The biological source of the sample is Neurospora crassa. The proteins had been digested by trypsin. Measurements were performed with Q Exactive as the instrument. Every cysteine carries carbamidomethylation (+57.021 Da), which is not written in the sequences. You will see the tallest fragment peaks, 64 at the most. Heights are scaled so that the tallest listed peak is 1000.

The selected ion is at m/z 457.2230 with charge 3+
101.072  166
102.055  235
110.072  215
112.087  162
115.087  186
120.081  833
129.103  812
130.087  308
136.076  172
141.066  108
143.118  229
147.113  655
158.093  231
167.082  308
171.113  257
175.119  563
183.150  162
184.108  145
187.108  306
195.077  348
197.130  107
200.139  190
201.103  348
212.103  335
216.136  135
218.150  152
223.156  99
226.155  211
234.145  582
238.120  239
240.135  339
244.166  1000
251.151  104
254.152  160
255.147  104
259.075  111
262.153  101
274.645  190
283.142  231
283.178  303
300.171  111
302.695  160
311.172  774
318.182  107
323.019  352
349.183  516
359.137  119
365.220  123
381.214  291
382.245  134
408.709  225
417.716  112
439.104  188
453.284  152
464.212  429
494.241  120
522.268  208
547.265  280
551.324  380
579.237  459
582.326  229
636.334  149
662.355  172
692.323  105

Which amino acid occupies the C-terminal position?
Lysine, written K.

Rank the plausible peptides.
1. VAS(+79.97)APNAQGLFSK | 99%

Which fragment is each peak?
101.07 imm. Q, 120.08 imm. F, 129.10 y1-H2O, 130.09 y1-NH3, 143.12 a2, 147.11 y1, 171.11 b2, 216.14 y2-H2O, 234.15 y2, 240.14 b3-H3PO4, 283.14 int. APN, 311.17 b4-H3PO4, 318.18 int. GLF, 381.21 y3, 522.27 b6-H3PO4, 551.32 y5, 662.36 y6-NH3

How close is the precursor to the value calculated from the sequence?
Calculated m/z 457.2219 implies an error of +2.4 ppm.

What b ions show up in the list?
b2.

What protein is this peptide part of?
Serine/threonine-protein kinase nrc-2 (nrc-2, O42626), residues 145 to 157.

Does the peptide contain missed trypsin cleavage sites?
Zero missed sites.